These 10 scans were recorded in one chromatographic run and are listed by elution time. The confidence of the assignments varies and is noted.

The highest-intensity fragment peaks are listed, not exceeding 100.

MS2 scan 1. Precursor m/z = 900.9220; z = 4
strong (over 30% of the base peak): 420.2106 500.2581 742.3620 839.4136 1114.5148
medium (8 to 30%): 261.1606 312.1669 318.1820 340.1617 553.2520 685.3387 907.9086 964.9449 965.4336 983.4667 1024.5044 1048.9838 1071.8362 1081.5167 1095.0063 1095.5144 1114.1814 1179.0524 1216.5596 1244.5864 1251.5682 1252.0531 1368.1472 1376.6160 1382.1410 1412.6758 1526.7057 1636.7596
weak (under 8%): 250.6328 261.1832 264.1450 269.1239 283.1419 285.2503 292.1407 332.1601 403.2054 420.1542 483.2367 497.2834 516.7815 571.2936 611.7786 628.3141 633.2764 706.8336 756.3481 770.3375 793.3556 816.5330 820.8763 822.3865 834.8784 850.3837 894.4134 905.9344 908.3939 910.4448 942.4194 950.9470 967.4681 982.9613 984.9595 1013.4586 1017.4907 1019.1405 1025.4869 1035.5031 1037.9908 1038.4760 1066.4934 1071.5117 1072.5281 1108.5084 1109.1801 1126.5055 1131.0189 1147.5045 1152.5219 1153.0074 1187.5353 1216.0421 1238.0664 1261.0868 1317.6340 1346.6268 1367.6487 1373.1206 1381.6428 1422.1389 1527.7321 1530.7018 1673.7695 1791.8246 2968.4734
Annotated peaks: none
Putative peptide: not identified

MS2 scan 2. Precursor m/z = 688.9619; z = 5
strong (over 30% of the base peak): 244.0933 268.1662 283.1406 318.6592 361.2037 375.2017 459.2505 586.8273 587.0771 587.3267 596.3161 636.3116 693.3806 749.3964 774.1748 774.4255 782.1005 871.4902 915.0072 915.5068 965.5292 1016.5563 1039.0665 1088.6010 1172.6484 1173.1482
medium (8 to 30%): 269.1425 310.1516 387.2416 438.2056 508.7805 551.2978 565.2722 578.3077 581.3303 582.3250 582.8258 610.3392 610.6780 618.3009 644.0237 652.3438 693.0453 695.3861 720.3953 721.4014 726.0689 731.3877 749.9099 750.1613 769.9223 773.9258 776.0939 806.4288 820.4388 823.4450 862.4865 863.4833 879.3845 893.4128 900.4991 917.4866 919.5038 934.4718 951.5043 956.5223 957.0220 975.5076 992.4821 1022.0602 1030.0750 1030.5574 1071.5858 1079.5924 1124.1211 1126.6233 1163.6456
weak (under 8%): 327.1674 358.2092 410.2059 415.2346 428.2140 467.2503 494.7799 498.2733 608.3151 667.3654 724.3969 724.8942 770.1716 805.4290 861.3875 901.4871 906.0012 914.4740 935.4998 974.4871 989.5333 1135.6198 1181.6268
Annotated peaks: none
Putative peptide: unknown

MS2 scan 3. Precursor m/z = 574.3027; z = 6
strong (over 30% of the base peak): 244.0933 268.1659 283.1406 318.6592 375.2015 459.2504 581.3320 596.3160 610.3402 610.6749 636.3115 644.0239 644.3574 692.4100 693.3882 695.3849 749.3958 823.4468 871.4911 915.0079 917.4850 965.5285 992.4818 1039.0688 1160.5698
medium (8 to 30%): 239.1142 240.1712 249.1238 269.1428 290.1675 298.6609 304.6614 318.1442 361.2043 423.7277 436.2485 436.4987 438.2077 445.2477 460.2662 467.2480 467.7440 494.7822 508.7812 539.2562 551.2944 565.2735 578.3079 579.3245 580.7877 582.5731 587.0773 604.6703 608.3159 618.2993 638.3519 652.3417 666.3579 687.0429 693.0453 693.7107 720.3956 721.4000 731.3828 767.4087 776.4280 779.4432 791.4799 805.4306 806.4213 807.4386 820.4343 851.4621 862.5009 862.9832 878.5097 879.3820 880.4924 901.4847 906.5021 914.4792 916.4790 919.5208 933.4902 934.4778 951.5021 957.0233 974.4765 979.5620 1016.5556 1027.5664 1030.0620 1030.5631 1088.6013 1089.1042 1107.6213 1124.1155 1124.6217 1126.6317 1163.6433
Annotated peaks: none
Putative peptide: unidentified

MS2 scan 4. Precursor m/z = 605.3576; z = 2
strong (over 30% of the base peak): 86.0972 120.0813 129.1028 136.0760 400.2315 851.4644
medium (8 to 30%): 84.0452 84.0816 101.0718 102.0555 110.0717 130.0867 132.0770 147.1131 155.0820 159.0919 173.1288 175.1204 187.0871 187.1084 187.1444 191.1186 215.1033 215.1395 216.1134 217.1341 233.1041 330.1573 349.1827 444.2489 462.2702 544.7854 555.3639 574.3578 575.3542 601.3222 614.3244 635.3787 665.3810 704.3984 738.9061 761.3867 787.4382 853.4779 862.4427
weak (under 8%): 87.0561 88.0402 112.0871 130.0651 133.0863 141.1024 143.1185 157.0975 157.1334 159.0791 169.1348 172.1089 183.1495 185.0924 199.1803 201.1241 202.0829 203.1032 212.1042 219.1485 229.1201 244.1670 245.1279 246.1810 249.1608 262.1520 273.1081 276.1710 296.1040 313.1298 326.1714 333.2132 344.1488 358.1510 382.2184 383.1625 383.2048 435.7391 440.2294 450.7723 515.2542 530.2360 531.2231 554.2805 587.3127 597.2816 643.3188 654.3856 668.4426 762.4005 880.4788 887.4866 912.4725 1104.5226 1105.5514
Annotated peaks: none
Putative peptide: none found

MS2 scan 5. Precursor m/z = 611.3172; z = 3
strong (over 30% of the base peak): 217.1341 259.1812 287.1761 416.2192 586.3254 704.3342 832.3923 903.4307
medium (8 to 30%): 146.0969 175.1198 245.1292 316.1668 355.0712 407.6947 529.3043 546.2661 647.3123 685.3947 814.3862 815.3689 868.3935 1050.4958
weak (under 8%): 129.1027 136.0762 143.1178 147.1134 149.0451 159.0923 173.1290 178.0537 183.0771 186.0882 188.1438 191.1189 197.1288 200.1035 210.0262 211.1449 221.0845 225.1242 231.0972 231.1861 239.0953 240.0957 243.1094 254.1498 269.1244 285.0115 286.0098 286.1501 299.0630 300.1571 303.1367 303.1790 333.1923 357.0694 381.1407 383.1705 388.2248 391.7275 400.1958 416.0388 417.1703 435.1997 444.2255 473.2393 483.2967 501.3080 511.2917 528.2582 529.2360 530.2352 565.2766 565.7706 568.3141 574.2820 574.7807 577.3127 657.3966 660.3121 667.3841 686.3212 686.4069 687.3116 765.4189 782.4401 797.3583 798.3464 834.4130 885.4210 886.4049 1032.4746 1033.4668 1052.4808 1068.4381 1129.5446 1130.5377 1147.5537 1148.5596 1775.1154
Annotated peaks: none
Putative peptide: unidentified

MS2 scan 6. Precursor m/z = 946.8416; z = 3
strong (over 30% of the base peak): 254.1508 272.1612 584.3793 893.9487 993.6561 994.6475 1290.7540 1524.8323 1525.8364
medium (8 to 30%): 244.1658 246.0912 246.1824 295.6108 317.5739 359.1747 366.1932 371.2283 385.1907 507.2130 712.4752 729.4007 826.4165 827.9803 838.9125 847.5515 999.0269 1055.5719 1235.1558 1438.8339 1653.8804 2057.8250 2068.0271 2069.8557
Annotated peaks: none
Putative peptide: unidentified

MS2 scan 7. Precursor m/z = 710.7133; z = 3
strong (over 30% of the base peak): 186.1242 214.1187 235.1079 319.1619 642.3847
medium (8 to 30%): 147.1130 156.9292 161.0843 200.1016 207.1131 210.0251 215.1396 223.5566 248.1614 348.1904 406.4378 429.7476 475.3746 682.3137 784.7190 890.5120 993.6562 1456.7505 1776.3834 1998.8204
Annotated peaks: 147.1130 -> y1, 319.1619 -> y3, 642.3847 -> y6, 1456.7505 -> y12, 214.1187 -> b2, 186.1242 -> a2, 207.1131 -> int. SF-CO, 235.1079 -> int. SF, 348.1904 -> int. SFL
Putative peptide: NVSFLIDYFNKFPLIGDK
Certainty: probable, 90%
Chemical formula: C103H152N22O27

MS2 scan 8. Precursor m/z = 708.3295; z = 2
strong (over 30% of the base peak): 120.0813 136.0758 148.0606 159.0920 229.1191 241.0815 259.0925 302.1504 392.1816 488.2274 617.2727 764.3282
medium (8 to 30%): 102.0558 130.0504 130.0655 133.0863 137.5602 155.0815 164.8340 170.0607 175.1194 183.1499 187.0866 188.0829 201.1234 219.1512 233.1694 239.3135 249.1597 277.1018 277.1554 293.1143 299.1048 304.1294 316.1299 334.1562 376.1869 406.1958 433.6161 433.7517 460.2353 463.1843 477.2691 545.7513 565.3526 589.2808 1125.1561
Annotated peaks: 148.0606 -> y1, 277.1018 -> y2, 463.1843 -> y3, 764.3282 -> y6, 229.1191 -> b2, 392.1816 -> b3, 130.0504 -> y1-H2O, 259.0925 -> y2-H2O, 201.1234 -> a2, 155.0815 -> int. PG, 249.1597 -> int. YL-CO, 277.1554 -> int. YL, 293.1143 -> int. EY, 302.1504 -> int. FPG, 316.1299 -> int. WE, 334.1562 -> int. FW, 406.1958 -> int. EYL, 488.2274 -> int. PGFW, 617.2727 -> int. PGFWE, 102.0558 -> immonium E, 120.0813 -> immonium F, 136.0758 -> immonium Y, 159.0920 -> immonium W
Putative peptide: VEYLFPGFWEE
Certainty: probable, 90%
Chemical formula: C71H90N12O19

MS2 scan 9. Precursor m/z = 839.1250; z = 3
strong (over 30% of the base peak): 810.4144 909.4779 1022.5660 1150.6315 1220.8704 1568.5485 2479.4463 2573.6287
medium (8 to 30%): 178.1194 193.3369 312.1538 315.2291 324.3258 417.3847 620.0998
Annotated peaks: 810.4144 -> y7, 909.4779 -> y8, 1022.5660 -> y9, 1150.6315 -> y10
Putative peptide: ALLDTLLGPGWDIQIVSNYVTAR
Certainty: uncertain, 60%

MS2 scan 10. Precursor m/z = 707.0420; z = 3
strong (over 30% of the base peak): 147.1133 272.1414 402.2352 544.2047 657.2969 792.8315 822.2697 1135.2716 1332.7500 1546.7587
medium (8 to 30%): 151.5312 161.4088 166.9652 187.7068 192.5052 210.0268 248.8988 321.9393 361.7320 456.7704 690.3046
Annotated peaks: none
Putative peptide: no reliable match

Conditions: Sample origin: Fusarium graminearum. Experimental condition: extract: stress granule-enriched fraction. Protease: trypsin. The instrument in this experiment was Q Exactive.